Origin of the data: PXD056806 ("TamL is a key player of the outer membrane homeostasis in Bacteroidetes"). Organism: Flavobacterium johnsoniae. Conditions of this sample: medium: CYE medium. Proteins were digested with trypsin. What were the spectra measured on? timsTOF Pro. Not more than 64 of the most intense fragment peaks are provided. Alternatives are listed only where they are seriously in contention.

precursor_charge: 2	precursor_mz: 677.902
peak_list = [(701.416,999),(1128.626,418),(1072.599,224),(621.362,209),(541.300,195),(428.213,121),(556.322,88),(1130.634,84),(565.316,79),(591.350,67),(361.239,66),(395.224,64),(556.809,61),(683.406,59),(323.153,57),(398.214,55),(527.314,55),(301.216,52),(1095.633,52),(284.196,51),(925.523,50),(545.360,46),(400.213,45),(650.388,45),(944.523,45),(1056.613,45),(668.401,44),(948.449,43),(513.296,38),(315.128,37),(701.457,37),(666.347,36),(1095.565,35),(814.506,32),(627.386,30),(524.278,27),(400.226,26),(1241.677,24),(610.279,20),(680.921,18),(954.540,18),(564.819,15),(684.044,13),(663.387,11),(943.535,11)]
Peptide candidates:
1. IIGQEIPKDTIK [secure]
Modified residues: none
Cleavages seen: 7 of 11
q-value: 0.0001
Protein: Phenylalanine--tRNA ligase beta subunit (pheT, A0A1M5SIL1)
Protein positions: 428-439
Organism: Flavobacterium johnsoniae
Residues the ladder does not order: P7-D9, T10-K12
Assigned peaks: b3 at 284.196, internal GQE at 315.128, y3 at 361.239, b4-17 at 395.224, internal IGQE at 428.213, b5-17 at 524.278, b5 at 541.300, y10^2 at 564.819, y11^2 at 621.362, y6-18 at 683.406, y6 at 701.416, y7 at 814.506, y8-18 at 925.523, y8 at 943.535, y10 at 1128.626